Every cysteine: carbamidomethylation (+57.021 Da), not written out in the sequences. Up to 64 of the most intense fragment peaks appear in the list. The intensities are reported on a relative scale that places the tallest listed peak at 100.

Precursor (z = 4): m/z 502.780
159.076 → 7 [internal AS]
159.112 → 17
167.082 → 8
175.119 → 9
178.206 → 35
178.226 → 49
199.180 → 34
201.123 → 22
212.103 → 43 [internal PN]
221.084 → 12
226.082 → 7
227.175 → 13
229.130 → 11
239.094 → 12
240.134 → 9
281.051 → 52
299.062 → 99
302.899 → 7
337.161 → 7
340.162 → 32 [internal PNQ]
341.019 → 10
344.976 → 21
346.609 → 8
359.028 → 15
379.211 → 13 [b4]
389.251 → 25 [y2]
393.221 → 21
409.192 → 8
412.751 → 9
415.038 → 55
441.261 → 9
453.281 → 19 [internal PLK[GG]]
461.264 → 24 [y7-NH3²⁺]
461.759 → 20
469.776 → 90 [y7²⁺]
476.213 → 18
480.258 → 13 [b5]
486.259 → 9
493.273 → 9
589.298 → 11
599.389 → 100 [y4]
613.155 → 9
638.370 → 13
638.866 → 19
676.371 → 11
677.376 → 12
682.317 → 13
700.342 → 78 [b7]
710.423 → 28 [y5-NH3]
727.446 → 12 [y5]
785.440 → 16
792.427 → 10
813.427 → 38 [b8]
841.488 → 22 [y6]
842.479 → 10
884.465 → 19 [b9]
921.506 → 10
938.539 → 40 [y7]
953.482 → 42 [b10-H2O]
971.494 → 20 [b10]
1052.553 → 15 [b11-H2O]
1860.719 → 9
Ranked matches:
  AAVHTYGIASVPNQPLK[GG]K | 99%
Modifications: a diglycine remnant of ubiquitin on K17; Formula: C90H146N26O26; Cleavages seen: 11 of 17; From protein: Probable ATP-dependent RNA helicase DDX20 (DDX20, Q9UHI6); Location: 457-474; Taxon: Homo sapiens; Measured neutral mass: 2007.091 Da; Order not fixed by the main ion series: A1-H4, Y6-G7, P15-L16, K17-K18

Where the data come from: Source organism: Homo sapiens. Recorded for this sample: strain: HEK293T; material: cells; genotype: mysterin RZ finger mutant (H4509A) overexpression; extract: K-ε-GG ubiquitin remnant peptide enrichment. Enzyme used for proteolysis: trypsin. Mass spectrometer: Orbitrap Fusion Lumos. Fragmentation method: HCD.